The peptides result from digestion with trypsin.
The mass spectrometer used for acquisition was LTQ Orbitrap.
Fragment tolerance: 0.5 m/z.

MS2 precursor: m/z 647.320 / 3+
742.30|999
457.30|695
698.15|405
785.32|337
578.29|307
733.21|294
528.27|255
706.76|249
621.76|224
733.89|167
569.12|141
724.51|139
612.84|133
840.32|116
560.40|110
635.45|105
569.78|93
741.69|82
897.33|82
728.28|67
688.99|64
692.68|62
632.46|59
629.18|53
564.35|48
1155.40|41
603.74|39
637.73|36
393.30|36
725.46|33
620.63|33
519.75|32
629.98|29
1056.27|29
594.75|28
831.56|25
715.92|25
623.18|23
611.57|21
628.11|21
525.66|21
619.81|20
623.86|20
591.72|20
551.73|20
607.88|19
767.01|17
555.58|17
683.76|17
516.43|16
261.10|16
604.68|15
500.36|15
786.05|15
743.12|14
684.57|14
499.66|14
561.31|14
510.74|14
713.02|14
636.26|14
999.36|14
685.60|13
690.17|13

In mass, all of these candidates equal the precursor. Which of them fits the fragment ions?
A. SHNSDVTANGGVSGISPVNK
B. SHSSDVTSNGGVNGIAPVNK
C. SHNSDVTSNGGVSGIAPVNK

C
b and y ions matched in the spectrum: 8 for A, 11 for B and 18 for C.

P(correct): 0.99
Fragment assignments: 393.30 y_8++ | 457.30 y_4 | 519.75 b_11-H2O++ | 528.27 y_5 | 569.12 b_12-H2O++ | 578.29 b_12++ | 621.76 b_13++ | 698.15 y_7 | 706.76 b_15++ | 733.21 b_16-H2O++ | 742.30 b_16++ | 785.32 y_8 | 831.56 b_18-H2O++ | 840.32 b_18++ | 897.33 b_19++ | 1056.27 b_11 | 1155.40 b_12